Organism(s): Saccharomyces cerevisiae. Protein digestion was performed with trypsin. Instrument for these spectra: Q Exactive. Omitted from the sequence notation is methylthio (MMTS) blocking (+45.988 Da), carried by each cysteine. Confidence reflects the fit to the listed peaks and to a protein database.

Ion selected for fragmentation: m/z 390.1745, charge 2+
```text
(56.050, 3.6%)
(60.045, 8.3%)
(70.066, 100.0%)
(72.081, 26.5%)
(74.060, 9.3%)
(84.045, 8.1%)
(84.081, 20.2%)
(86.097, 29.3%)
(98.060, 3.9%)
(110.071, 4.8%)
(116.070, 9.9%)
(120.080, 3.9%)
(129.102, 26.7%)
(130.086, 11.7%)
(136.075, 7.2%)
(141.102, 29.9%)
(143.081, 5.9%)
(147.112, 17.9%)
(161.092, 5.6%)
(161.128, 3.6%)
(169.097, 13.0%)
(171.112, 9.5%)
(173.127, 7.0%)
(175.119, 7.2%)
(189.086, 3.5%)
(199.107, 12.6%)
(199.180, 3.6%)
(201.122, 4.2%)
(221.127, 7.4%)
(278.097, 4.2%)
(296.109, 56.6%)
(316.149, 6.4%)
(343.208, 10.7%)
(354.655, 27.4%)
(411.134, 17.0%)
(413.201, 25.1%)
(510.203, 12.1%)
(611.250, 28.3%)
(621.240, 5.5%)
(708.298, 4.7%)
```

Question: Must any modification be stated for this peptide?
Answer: Nope.

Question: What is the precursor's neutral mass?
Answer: From (m/z − 1.00728) × 2 we get 778.334 Da.

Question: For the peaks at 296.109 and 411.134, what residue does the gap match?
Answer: It works out to 115.025, which fits aspartate (D) (residue mass 115.027).

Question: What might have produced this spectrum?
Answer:
1. APTVDCK - 99%

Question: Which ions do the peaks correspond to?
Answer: {"70.066": "imm. P", "296.109": "y(2)", "141.102": "a(2)", "611.250": "y(5)", "354.655": "y(6)^2+", "129.102": "y(1)-H2O", "72.081": "imm. V", "413.201": "internal PTVD", "84.081": "imm. K-NH3", "147.112": "y(1)", "411.134": "y(3)", "169.097": "b(2)", "199.107": "internal PT", "510.203": "y(4)", "130.086": "y(1)-NH3", "171.112": "internal PT-CO", "74.060": "imm. T", "173.127": "internal TV-CO", "316.149": "internal TVD", "708.298": "y(6)", "278.097": "y(2)-H2O", "201.122": "internal TV"}

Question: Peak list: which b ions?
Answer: b2.

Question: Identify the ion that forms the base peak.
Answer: m/z 70.066 is assigned as imm. P, that is, the immonium ion of proline.